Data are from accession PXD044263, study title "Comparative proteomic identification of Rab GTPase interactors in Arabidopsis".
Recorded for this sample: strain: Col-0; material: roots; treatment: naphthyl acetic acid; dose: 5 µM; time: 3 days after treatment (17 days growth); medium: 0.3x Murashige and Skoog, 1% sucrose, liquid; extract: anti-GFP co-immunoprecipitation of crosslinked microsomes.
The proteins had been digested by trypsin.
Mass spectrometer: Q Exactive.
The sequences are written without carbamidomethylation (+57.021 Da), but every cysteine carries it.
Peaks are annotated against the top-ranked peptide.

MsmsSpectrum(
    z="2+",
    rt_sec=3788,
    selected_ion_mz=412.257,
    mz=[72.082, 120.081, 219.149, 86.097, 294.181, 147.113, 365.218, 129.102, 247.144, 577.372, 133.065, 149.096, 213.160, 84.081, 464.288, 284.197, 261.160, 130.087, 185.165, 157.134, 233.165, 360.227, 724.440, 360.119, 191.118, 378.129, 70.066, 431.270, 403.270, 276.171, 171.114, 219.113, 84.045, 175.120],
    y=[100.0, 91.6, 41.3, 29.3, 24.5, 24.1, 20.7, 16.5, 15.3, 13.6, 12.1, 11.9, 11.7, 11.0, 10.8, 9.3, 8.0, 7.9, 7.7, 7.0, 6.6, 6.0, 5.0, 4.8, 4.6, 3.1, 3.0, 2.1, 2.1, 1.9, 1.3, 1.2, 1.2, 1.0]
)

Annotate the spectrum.
147.113 (y1 +K), 294.181 (y2 +F), 365.218 (y3 +A), 464.288 (y4 +V), 577.372 (y5 +L), 724.440 (y6 +F), 247.144 (b2 +VF), 360.227 (b3 +L), 129.102 (y1-H2O), 130.087 (y1-NH3), 276.171 (y2-H2O), 219.149 (a2), 171.114 (internal VA), 185.165 (internal LV-CO), 191.118 (internal AF-CO), 213.160 (internal LV), 219.113 (internal AF), 233.165 (internal FL-CO), 261.160 (internal FL), 284.197 (internal LVA), 72.082 (immonium V), 84.081 (immonium K-NH3), 86.097 (immonium L/I), 120.081 (immonium F)

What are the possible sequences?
{"VFLVAFK": 0.99}

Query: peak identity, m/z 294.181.
The ion y2 gives the peak at m/z 294.181; it corresponds to the last 2 residues (FK), charge 1+.

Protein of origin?
Protein NRT1/ PTR FAMILY 5.16 (NPF5.16, Q9SK96), residues 265 to 271; it is shared, with other genes numbering 2.

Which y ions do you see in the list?
y1, y2, y3, y4, y5 and y6.